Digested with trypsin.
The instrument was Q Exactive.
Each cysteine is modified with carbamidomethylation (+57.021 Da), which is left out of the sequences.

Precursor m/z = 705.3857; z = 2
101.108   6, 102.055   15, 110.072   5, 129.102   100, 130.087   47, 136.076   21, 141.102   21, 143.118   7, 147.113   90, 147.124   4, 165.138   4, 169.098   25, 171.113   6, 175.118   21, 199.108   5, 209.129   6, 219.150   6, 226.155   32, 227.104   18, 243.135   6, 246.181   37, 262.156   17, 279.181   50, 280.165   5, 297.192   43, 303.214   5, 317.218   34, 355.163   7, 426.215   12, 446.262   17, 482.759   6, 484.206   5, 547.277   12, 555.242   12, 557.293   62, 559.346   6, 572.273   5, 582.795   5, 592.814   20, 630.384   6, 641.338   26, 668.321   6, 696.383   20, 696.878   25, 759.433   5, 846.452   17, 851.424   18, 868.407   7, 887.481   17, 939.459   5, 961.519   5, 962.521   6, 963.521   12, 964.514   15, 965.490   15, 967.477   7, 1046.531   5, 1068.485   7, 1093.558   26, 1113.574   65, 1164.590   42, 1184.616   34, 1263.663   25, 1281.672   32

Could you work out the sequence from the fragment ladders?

Since the precursor at m/z 705.3857 has charge 2+, its neutral mass is 1408.757 Da.

Reading the y ions from the C-terminus, with water plus a proton (19.018) as the start:
y1 147.113: +128.095 = K
y2 246.181: +99.068 = V
y3 317.218: +71.037 = A
y4 446.262: +129.044 = E
y5 559.346: +113.084 = L/I
y6 630.384: +71.038 = A
y7 759.433: +129.049 = E
y8 887.481: +128.048 = Q
y10 1113.574: +226.093 = a gap (could be E + P, in either order)
y11 1184.616: +71.042 = A
y12 1281.672: +97.056 = P
MH+ - last y ion: 128.09 = K

The b-ion series, read from the N-terminus, with a start of 1.007 (one proton):
b2 226.155: +225.148 = a gap (could be K + P, in either order)
b3 297.192: +71.037 = A
b? 851.424: +554.232 = unidentified residues
b? 964.514: +113.090 = L/I
b? 1093.558: +129.044 = E
b? 1164.590: +71.032 = A
b? 1263.663: +99.073 = V
Subtract the last b ion from the whole peptide (MH+, less water): 128.09 = K

What the steps support is KPA[gap 226.093]QEALEAVK; they leave the rest open. L = Leu or Ile.

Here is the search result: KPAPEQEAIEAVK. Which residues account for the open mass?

- PE: calculated 226.095, observed 226.093
Calculated mass 1408.756 Da; observed 1408.757 Da.

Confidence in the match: 0.99
Matched peaks:
a_1 101.108
imm(E) 102.055
y_1-H2O 129.102
y_1-NH3 130.087
int PA-CO 141.102
int AV-CO 143.118
y_1 147.113
int PA 169.098
int AV 171.113
int PE-CO 199.108
b_2-NH3 209.129
b_2 226.155
int PE 227.104
int IE 243.135
y_2 246.181
b_3-H2O 279.181
b_3-NH3 280.165
b_3 297.192
y_3 317.218
int PEQ 355.163
b_8^2 426.215
y_4 446.262
b_9^2 482.759
int PEQE 484.206
b_10^2 547.277
int PEQEA 555.242
y_10^2 557.293
y_5 559.346
b_11^2 582.795
y_11^2 592.814
y_6 630.384
y_12^2 641.338
int PEQEAI 668.321
prec-H2O^2 696.383
prec-NH3^2 696.878
y_7 759.433
b_8 851.424
y_8 887.481
b_9 964.514
b_10 1093.558
y_10 1113.574
b_11 1164.590
y_11 1184.616
b_12 1263.663
y_12 1281.672